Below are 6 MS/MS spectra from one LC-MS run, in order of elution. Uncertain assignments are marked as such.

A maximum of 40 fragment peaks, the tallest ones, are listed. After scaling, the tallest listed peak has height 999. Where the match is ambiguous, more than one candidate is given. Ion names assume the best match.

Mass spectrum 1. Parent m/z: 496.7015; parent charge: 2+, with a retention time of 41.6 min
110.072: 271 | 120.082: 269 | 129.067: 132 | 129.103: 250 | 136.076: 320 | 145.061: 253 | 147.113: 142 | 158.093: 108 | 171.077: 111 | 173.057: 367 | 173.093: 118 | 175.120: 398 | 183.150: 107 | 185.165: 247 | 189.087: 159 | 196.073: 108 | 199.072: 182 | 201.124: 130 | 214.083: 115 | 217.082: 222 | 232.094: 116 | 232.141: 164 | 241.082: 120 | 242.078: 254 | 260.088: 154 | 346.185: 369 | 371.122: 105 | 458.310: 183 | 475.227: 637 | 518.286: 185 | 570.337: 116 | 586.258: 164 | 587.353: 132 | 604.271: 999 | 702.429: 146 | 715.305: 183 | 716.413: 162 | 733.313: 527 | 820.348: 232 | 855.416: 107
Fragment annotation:
175.120: y1
232.141: y2
346.185: y3
475.227: y4
604.271: y5
733.313: y6
820.348: y7
173.057: b2
260.088: b3
158.093: y1-NH3
586.258: y5-H2O
715.305: y6-H2O
242.078: b3-H2O
371.122: b4-H2O
145.061: a2
232.094: a3
189.087: internal SE-CO
199.072: internal SE-H2O
217.082: internal SE
Sequence: DGSEEENGR (99%)
Calculated monoisotopic mass: 991.3843 Da
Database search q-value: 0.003

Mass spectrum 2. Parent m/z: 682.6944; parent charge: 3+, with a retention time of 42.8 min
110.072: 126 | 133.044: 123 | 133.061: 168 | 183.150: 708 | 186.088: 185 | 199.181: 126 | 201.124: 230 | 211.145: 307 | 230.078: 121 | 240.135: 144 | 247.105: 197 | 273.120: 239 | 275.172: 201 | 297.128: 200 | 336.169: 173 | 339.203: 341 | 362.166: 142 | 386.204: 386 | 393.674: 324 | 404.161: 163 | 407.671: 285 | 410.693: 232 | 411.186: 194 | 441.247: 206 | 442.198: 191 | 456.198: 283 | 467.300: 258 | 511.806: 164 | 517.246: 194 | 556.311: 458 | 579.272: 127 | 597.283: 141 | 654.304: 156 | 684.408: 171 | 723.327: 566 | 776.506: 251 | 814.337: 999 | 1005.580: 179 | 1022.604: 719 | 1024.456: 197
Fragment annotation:
133.061: y1
247.105: y2
556.311: y5
684.408: y6
1022.604: y9
511.806: y9++
411.186: b3
597.283: b5
654.304: b6
814.337: b7
407.671: b7++
456.198: b8++
230.078: y2-NH3
441.247: y4-H2O
1005.580: y9-NH3
579.272: b5-H2O
133.044: a1
183.150: internal PL-CO
211.145: internal PL
339.203: internal PLQ
404.161: internal SVGC(cam)
467.300: internal PLQK
110.072: imm. H
Sequence: C(cam)LHSVGC(cam)PLPLQKPLVNN (99%)
Calculated monoisotopic mass: 2045.0550 Da
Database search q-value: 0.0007

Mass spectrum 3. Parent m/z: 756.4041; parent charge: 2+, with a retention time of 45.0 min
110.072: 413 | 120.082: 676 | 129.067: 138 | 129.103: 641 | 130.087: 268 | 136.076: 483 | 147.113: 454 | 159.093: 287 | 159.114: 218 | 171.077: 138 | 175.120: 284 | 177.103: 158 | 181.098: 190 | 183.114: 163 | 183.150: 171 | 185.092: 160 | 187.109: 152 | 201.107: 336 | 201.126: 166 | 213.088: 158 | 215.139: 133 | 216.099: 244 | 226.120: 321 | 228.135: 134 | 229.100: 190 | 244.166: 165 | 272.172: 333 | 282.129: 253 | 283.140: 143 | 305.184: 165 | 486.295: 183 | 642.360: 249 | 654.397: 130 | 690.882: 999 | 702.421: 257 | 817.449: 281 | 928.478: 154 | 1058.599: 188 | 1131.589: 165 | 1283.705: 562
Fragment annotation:
147.113: y1
305.184: y3
702.421: y7
817.449: y8
1058.599: y10
1283.705: y12
642.360: y12++
690.882: y13++
229.100: b2
129.103: y1-H2O
130.087: y1-NH3
201.126: y2-NH3
928.478: y9-NH3
201.107: a2
Sequence: MPPQLQN(deam)GLNLSAK (98%)
Calculated monoisotopic mass: 1510.7814 Da
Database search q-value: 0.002

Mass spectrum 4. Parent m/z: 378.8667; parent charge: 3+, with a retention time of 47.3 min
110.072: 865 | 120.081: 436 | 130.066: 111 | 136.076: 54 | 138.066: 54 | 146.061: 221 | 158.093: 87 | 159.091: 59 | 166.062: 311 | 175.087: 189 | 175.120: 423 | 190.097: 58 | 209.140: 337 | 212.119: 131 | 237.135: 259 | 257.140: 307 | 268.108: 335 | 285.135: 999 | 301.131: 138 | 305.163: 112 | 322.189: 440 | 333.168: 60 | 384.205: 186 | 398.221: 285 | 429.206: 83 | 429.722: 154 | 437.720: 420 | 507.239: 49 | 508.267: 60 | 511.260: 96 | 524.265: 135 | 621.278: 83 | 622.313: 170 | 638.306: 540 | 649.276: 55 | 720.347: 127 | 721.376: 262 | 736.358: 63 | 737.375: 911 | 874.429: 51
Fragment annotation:
175.120: y1
322.189: y2
524.265: y3
638.306: y4
737.375: y5
874.429: y6
437.720: y6++
511.260: y7++
398.221: b3
158.093: y1-NH3
305.163: y2-NH3
507.239: y3-NH3
621.278: y4-NH3
720.347: y5-NH3
429.206: y6-NH3++
209.140: internal HV-CO
237.135: internal HV
257.140: internal FH-CO
285.135: internal FH
384.205: internal FHV
110.072: imm. H
120.081: imm. F
159.091: imm. W
Sequence: IFHVNW(ox)FR (75%)

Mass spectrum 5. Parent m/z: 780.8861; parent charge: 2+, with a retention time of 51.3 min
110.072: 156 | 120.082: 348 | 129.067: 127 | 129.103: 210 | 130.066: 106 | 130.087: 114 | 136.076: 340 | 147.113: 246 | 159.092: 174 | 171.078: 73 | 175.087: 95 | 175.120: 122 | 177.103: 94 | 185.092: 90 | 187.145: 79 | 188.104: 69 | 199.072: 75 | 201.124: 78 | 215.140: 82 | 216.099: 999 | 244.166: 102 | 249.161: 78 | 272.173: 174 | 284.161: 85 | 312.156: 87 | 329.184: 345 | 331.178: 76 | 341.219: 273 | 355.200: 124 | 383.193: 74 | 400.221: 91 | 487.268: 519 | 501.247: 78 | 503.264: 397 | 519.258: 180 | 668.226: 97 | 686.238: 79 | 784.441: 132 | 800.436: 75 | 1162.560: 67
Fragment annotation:
147.113: y1
487.268: y4
784.441: y7
216.099: b2
329.184: b3
400.221: b4
129.103: y1-H2O
130.087: y1-NH3
199.072: b2-NH3
312.156: b3-NH3
383.193: b4-NH3
188.104: a2
185.092: internal PS
201.124: internal SL
355.200: internal SLPG
159.092: imm. W
Sequence: TNLAMMN(deam)PSLPGWK (70%)

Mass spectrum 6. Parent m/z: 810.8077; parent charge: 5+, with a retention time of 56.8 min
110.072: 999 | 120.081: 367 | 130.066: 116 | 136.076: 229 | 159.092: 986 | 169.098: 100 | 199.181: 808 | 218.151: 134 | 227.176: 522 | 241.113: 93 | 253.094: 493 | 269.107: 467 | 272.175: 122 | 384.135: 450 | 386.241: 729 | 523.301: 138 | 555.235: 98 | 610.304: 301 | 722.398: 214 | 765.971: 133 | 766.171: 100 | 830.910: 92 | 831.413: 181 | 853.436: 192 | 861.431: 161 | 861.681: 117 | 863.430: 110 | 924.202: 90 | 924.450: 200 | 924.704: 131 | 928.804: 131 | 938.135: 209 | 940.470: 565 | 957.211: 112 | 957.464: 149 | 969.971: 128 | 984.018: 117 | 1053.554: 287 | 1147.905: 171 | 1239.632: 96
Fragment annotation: nothing assigned
Sequence: unassigned

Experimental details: The sample is from Homo sapiens. The protease used was trypsin. Instrument = Q Exactive; fragmentation = HCD.